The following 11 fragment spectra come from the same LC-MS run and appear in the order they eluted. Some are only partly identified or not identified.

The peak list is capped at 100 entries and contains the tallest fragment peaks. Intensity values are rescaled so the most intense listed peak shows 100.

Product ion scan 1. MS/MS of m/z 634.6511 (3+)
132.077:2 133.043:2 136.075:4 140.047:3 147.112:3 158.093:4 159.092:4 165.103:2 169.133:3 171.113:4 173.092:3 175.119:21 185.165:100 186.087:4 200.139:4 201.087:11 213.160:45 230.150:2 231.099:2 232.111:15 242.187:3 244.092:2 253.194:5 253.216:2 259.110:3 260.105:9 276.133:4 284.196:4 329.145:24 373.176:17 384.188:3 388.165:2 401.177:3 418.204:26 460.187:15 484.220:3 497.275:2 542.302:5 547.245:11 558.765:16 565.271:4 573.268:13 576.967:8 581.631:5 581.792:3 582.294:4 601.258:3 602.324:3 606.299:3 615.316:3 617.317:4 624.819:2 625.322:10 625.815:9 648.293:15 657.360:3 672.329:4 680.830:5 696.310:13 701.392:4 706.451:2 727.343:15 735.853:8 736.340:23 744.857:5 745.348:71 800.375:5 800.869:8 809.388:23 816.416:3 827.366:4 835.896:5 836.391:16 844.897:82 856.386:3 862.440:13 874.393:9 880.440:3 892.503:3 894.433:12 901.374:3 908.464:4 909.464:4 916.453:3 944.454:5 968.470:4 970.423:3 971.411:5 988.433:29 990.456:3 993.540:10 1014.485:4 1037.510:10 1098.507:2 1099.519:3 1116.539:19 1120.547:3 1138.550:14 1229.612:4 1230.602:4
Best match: LVAEQMIKNEPTEGGER selected as M+1
Reliability: near certain, 99%
Precursor neutral mass: 1900.931 Da (M+1 peak)
Order taken from the database: G14-E16
Fragment matches:
a2	185.165
y15++	844.897
y7	745.348
b2	213.160
y9	988.433
y4	418.204
int(AEQ)	329.145
y13-NH3++	736.340
y14++	809.388
y1	175.119
y10	1116.539
y7++	373.176
y10++	558.765
y15-NH3++	836.391
int(QM-CO)	232.111
y6	648.293
y7-H2O	727.343
int(AEQM)	460.187
y16++	894.433
y5	547.245
int(AE)	201.087
y8	874.393
int(QM)	260.105
y13-H2O++	735.853
y14-NH3++	800.869
y15-H2O++	835.896
y9-NH3	971.411
y14-H2O++	800.375
y12++	680.830
y13++	744.857
b6	672.329
b3	284.196
int(VA)	171.113
y1-NH3	158.093
y11	1229.612
y11++	615.316
y8-H2O	856.386
int(AE-CO)	173.092
y4-NH3	401.177
y10-H2O M+1	1099.519
int(IK)	242.187
y9-H2O	970.423
y11-H2O++	606.299
y10-H2O	1098.507
int(TE)	231.099
int(NE)	244.092

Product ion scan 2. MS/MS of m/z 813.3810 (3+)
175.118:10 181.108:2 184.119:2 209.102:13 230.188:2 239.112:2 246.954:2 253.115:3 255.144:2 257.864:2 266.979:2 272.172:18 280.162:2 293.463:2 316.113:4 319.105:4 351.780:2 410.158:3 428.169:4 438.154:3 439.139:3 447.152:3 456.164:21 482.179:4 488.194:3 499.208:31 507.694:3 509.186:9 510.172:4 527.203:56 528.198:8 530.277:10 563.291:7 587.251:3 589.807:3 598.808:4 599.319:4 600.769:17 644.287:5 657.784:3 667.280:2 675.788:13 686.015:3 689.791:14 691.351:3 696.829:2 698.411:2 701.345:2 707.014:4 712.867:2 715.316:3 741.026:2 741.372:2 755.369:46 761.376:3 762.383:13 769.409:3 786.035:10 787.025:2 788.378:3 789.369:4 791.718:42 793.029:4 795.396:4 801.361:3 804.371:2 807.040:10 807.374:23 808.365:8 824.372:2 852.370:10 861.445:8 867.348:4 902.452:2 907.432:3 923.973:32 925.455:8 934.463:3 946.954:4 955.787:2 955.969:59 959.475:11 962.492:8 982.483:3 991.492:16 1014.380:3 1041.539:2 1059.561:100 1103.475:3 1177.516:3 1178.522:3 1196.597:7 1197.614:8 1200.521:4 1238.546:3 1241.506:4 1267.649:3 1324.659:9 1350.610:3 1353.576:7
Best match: C[+57.0215]GTHAPGWM[+15.9949]VGAHPTVAQGMVTR selected as M+1
Reliability: near certain, 99%
Precursor neutral mass: 2437.121 Da (M+1 peak)
Order taken from the database: C1-T3, G7-W8, G19-T22
Fragment matches:
y10	1059.561
y18++	955.969
b5	527.203
precursor-NH3+++	807.374
b4	456.164
y19++	991.492
b13++	689.791
int(HA)	209.102
y7	762.383
precursor-H2O+++	807.040
y10++	530.277
y1	175.118
b5-H2O	509.186
y13	1324.659
y9	962.492
y8	861.445
y11	1196.597
y5	563.291
y11++	598.808
a4	428.169
b12	1241.506
b8	867.348
b3	319.105
y18-H2O++	946.954
y20+++	707.014
y17++	907.432
y11-H2O++	589.807
b12-CH4SO M+1	1178.522
y12	1267.649
b9	1014.380
b12-CH4SO	1177.516
int(PGWM[+15.9949])	488.194
y6	691.351
b9++	507.694
b4-H2O	438.154
y19-H2O++	982.483
y10-H2O	1041.539
int(HA-CO)	181.108
int(TH)	239.112

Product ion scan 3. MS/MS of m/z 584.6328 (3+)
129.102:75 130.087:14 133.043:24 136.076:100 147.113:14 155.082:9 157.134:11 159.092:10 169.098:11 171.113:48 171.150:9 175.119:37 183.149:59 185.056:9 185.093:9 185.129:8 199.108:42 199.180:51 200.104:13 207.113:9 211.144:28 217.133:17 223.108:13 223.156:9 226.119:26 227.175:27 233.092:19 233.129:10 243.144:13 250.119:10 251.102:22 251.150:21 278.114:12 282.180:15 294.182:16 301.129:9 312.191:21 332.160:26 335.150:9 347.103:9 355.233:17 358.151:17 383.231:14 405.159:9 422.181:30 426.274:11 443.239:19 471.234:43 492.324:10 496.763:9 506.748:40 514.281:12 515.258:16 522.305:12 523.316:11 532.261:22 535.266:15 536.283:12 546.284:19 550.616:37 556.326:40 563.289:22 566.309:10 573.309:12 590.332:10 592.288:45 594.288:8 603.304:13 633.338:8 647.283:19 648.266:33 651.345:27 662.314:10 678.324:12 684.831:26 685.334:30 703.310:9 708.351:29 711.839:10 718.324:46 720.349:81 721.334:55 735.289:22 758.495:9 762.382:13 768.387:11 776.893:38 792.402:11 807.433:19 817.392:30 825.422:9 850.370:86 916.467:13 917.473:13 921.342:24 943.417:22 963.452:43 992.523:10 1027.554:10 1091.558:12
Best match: TPLAYNKIEEGLSC[+57.0215]R selected as M+1
Reliability: near certain, 99%
Precursor neutral mass: 1750.877 Da (M+1 peak)
Order taken from the database: none
Fragment matches:
Imm-Y	136.076
y7	850.370
y12++	720.349
y6	721.334
a2	171.113
y5	592.288
y8	963.452
b2	199.108
y13++	776.893
y1	175.119
y14+++	550.616
y3	422.181
y11++ M+1	685.334
y11++	684.831
Imm-C(cam)	133.043
b3	312.191
b5	546.284
a4	355.233
b3-H2O	294.182
int(PLA)	282.180
y4	535.266
b4	383.231
y10++	603.304
y9	1091.558
y13-NH3++	768.387
y12-NH3++	711.839
y6-H2O	703.310
y3-NH3	405.159
y2	335.150
y14++	825.422
y10-H2O++	594.288

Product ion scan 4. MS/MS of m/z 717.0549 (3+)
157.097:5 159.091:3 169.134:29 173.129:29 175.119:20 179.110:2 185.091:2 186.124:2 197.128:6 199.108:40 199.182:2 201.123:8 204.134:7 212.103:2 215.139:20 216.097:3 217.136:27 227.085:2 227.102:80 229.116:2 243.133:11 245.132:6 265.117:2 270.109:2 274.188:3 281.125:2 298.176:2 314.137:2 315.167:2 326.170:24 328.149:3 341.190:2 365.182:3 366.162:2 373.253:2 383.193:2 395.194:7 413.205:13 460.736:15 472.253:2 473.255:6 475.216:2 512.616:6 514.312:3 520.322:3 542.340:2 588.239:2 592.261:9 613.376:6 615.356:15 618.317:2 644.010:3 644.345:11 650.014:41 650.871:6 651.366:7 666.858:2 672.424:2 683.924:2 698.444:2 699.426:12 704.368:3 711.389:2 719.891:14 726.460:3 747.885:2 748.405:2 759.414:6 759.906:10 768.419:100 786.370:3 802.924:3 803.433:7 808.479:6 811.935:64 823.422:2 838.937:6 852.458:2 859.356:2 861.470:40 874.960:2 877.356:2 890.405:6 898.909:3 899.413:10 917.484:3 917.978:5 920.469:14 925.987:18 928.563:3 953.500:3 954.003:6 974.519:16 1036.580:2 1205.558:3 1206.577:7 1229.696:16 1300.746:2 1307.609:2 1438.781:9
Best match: SLPEVSPPSAFLDRPLTHGK selected as M+1
Reliability: near certain, 99%
Precursor neutral mass: 2148.143 Da (M+1 peak)
Order taken from the database: S1-L2, P8-F11, L12-D13, R14-T17, G19-K20
Fragment matches:
y14++	768.419
y15++	811.935
y18+++	650.014
y16++	861.470
a2	173.129
int(PEV)	326.170
y17++	925.987
y18++	974.519
y13++	719.891
int(PEVS)	413.205
y14-NH3++	759.906
y13	1438.781
b2	201.123
y2	204.134
y15-H2O++ M+1	803.433
y7	808.479
y14-H2O++	759.414
y17-NH3++ M+1	917.978
y15-H2O++	802.924
y17-NH3++	917.484
y16-H2O++	852.458
y3	341.190
y9	1036.580
b3	298.176
y2-H2O	186.124

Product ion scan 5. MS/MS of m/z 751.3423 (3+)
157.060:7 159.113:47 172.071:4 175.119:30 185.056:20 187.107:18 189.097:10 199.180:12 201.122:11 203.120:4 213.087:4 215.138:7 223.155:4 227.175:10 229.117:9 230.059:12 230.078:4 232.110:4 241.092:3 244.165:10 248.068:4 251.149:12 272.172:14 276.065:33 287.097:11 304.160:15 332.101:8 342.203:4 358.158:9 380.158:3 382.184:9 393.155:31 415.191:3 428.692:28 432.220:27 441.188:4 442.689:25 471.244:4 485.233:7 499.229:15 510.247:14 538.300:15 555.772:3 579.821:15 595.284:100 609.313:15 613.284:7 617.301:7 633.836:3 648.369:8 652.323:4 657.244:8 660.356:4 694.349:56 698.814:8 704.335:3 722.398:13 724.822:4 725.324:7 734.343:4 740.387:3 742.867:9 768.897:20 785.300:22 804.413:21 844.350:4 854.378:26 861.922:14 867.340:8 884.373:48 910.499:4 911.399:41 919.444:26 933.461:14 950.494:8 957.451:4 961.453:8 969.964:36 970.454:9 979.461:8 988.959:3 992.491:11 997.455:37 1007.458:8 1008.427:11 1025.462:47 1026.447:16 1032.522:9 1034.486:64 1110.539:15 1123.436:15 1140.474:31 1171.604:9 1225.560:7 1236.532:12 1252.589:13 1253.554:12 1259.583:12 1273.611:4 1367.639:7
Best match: C[+57.0215]DPFHQVLLDNGC[+57.0215]VYQER selected as M+2
Reliability: near certain, 99%
Precursor neutral mass: 2251.005 Da (M+2 peak)
Order taken from the database: C1-D2, P3-H5
Fragment matches:
y4	595.284
y5	694.349
b7	884.373
y7	911.399
b8	997.455
b2	276.065
b6++	393.155
y9	1140.474
y1	175.119
y3	432.220
y6	854.378
b7++	442.689
b6	785.300
int(PFHQV)	609.313
y9-NH3	1123.436
b8++	499.229
y2	304.160
b9	1110.539
int(PFHQ)	510.247
int(PFHQVL)	722.398
y10	1253.554
int(LL-CO)	199.180
y10-NH3	1236.532
int(LD-CO)	201.122
y8-NH3	1008.427
int(DNG)	287.097
int(LL)	227.175
int(LD)	229.117
int(PFH)	382.184
b5	657.244
b12++	698.814
int(NGC[+57.0215])	332.101
b7-NH3	867.340
b10	1225.560
b10++	613.284
a2	248.068
int(NG)	172.071
int(DN)	230.078
int(LLD)	342.203
int(DP)	213.087
b9++	555.772
y3-NH3	415.191

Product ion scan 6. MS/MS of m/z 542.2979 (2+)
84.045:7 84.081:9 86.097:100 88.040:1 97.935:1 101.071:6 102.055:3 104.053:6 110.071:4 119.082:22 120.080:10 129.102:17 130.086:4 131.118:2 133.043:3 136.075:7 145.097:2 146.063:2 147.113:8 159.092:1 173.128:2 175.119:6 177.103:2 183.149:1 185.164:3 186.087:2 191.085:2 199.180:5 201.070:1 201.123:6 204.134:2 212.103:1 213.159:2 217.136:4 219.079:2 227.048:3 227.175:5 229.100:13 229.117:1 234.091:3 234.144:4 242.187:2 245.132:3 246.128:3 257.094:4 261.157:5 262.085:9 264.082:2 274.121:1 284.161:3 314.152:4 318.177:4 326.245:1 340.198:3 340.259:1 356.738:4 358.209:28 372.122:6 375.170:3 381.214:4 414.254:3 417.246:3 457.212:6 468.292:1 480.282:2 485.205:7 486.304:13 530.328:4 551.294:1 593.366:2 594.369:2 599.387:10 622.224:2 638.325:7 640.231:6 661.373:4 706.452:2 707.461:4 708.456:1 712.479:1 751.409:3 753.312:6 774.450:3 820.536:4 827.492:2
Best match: C[+39.9949]LDLLKPGGK
Reliability: likely, 75%
Next best: something else (long shot, 25%)
Precursor neutral mass: 1082.581 Da
Fragment matches:
Imm-L/I	86.097
y4	358.209
y1-H2O	129.102
a2	229.100
y5	486.304
y6	599.387
Imm-K-NH3	84.081
y1	147.113
b4	485.205
b3	372.122
a4	457.212
int(LD-CO)	201.123
int(LL)	227.175
y3	261.157
int(LL-CO)	199.180
b2	257.094
y7++	356.738
y1-NH3	130.086
y4-H2O	340.198
y8++	414.254
int(LK)	242.187
y8	827.492
y2	204.134
y7	712.479
int(LD)	229.117
int(PGG)	212.103
Imm-D	88.040

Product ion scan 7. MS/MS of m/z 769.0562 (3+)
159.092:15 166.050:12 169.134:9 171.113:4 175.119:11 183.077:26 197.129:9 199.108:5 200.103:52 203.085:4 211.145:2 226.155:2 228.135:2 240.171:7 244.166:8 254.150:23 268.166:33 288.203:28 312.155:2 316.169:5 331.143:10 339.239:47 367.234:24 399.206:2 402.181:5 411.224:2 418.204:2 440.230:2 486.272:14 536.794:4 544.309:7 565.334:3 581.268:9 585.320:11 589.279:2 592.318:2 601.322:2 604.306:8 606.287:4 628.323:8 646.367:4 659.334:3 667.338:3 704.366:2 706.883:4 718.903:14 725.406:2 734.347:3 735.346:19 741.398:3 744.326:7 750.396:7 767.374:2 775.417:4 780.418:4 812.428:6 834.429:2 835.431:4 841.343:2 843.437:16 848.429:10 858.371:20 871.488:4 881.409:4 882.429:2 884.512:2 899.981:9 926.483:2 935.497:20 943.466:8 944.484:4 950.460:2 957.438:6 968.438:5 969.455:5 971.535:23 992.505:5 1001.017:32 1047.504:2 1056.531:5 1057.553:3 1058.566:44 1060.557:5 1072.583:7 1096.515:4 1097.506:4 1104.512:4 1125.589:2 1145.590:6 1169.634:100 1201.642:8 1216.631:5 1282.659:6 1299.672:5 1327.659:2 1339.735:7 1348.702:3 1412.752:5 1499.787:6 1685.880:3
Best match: DPVVQQLQAQVQSFQSESQR selected as M+3
Reliability: likely, 80%
Next best: something else (long shot, 20%)
Precursor neutral mass: 2304.147 Da (M+3 peak)
Fragment matches:
y6 M+1	735.346
y1	175.119
y8	968.438
y5	606.287
y9	1096.515
b7	780.418
y7	881.409
y6	734.347
b6	667.338
b3	312.155
y15++	882.429
b4	411.224
y10-H2O++	589.279

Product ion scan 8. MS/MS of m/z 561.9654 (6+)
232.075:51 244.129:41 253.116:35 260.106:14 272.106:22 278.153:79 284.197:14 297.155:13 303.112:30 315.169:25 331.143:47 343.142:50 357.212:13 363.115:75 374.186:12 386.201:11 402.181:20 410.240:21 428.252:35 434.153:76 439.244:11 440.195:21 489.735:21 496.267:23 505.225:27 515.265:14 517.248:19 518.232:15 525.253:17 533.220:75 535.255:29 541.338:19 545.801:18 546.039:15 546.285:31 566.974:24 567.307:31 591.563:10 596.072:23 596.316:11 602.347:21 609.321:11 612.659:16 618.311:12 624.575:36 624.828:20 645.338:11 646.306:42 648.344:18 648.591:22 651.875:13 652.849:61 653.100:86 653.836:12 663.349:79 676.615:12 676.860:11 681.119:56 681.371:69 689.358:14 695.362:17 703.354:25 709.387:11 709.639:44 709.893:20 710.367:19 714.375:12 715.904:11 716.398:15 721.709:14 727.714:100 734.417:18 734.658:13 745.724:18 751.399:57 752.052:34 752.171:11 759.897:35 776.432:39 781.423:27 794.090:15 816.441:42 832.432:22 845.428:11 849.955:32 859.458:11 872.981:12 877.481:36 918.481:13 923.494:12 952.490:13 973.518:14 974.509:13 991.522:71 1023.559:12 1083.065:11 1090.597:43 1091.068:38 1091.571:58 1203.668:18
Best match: MAC[+57.0215]AVLLLDKAPTFHHMQVLVNTVK[+14.0157]QEMK
Reliability: long shot, 35%
Next best: something else (likely, 65%)
Precursor neutral mass: 3365.749 Da
Fragment matches:
y18+++	727.714
y2	278.153
b4	434.153
b3	363.115
b5	533.220
y8	991.522
y18++ M+1	1091.571
y19+++	751.399
int(C[+57.0215]AV)	331.143
y9	1090.597
b6	646.306
y6	776.432
y18++	1091.068
y7	877.481
int(LDKA)	428.252
y14++	849.955
y14+++ M+1	567.307
int(AC[+57.0215]A)	303.112
y4	535.255
y13++	781.423
a5	505.225
int(DKA)	315.169
y14+++	566.974
y8++	496.267
y21+++	832.432
y10++	602.347
int(AC[+57.0215]AV)	402.181
y4-H2O	517.248
y9++	545.801
y10	1203.668
y17+++	695.362
y15+++	612.659
y20+++	794.090
y4-NH3	518.232
int(AVL)	284.197
y8-H2O	973.518
y11++	651.875
y15++	918.481
int(LDK)	357.212
a6	618.311
y12++	715.904
y7++	439.244

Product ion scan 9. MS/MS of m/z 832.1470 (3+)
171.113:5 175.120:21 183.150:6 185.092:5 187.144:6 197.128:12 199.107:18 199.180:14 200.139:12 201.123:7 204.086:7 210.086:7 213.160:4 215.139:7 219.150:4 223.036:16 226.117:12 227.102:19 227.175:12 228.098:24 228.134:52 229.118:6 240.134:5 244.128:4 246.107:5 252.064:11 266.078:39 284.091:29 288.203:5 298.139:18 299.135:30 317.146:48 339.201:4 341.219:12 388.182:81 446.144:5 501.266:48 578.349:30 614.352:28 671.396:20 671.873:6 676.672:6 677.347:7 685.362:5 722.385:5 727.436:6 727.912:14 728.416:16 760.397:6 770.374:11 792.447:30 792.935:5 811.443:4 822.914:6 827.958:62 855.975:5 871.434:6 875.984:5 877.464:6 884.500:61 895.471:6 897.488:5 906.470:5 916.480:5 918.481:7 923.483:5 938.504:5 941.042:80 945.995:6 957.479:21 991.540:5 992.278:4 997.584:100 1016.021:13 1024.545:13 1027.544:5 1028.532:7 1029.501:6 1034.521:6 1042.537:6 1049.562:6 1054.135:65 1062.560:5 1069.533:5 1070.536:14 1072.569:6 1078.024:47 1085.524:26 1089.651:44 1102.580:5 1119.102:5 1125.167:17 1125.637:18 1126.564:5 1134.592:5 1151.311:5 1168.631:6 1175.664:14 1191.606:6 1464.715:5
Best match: [+43.0058]-TTAAILLLAELADRPVHIAHVAR
Reliability: very likely, 85%
Next best: something else (long shot, 15%)
Precursor neutral mass: 2493.419 Da
Order taken from the database: T1-T2, L11-D13, R14-A22
Fragment matches:
y18++	997.584
b4	388.182
y17++	941.042
y19++	1054.135
y15++	827.958
y16++	884.500
b3	317.146
b5	501.266
y20++	1089.651
b3-H2O	299.135
y14++	792.447
y10++	578.349
b6	614.352
b2-H2O	228.098
y1	175.120
y21++	1125.167
y13++ M+1	728.416
y13++	727.912
int(IL-CO)	199.180
int(PV)	197.128
int(TAA-H2O)	226.117
int(IL)	227.175
b7	727.436
b2	246.107
int(VA)	171.113
y16-NH3++	875.984
int(TAA)	244.128

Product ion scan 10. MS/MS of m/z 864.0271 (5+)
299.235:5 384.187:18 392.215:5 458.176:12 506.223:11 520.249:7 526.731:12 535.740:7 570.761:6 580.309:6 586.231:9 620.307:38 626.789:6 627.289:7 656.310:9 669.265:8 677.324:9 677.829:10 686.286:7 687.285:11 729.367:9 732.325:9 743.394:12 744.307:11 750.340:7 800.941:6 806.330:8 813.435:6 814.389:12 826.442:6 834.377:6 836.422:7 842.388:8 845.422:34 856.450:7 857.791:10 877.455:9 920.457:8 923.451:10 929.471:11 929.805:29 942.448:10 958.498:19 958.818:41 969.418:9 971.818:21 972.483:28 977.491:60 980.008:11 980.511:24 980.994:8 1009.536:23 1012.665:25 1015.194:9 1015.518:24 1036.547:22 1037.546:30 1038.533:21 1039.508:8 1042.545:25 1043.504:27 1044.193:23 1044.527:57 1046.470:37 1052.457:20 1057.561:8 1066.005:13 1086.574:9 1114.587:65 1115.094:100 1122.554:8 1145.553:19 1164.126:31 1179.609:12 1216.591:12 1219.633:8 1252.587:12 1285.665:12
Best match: MYYQTGPQTLSLGSGC[+57.0215]NQVGVILHELLHAVGFWHEQSR selected as M+3
Reliability: likely, 65%
Next best: MYYQTGPQTLSLGSGC[+57.0215]N[+0.9840]QVGVILHELLHAVGFWHEQSR selected as M+2 (long shot, 25%); MYYQTGPQTLSLGSGC[+57.0215]NQ[+0.9840]VGVILHELLHAVGFWHEQSR selected as M+2 (long shot, 5%)
A deamidated peptide is hard to tell from a heavier isotope of the unmodified one.
Precursor neutral mass: 4315.099 Da (M+3 peak)
Fragment matches (top candidate):
y19++ M+1	1115.094
y19++	1114.587
y26+++	977.491
y28+++ M+1	1044.527
y8	1046.470
y20++	1164.126
y24+++ M+1	929.805
y16++ M+1	980.511
y28+++	1044.193
y17++	1036.547
b9-H2O	1052.457
y25+++	958.498
y9	1145.553
int(QTGP)	384.187
b11-H2O	1252.587
y19+++	743.394
y10	1216.591
b3	458.176
y16++	980.008
y24+++	929.471
b6	744.307
b5	687.285
y15++	923.451
y11++ M+1	677.829
b4	586.231
y11++	677.324
y27+++	1015.194
b8	969.418
y5	656.310
y21-NH3++	1219.633
b5-H2O	669.265
y6	842.388

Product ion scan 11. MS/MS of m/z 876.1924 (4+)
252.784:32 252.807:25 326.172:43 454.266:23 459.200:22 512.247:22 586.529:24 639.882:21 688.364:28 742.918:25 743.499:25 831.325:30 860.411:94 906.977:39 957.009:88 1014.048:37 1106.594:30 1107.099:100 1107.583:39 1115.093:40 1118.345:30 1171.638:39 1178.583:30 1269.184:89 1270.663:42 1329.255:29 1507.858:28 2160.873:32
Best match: GMSQSDAATIPEVWLTSFQLLHLLGDIQQGDK selected as M+3
Reliability: toss-up, 40%
Next best: GMSQSDAATIPEVWLTSFQ[+0.9840]LLHLLGDIQQGDK selected as M+2 (long shot, 15%); something else (toss-up, 45%)
A deamidated peptide is hard to tell from a heavier isotope of the unmodified one.
Precursor neutral mass: 3500.740 Da (M+3 peak)
Fragment matches (top candidate):
y19++ M+1	1107.099
y8	860.411
y22++	1269.184
y17++	957.009
int(PEV)	326.172
y19++	1106.594
b9-H2O	831.325
y6	688.364

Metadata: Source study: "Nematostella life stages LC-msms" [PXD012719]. Taxon: Nematostella vectensis. Protease: trypsin. Recorded with HCD fragmentation (instrument: Q Exactive).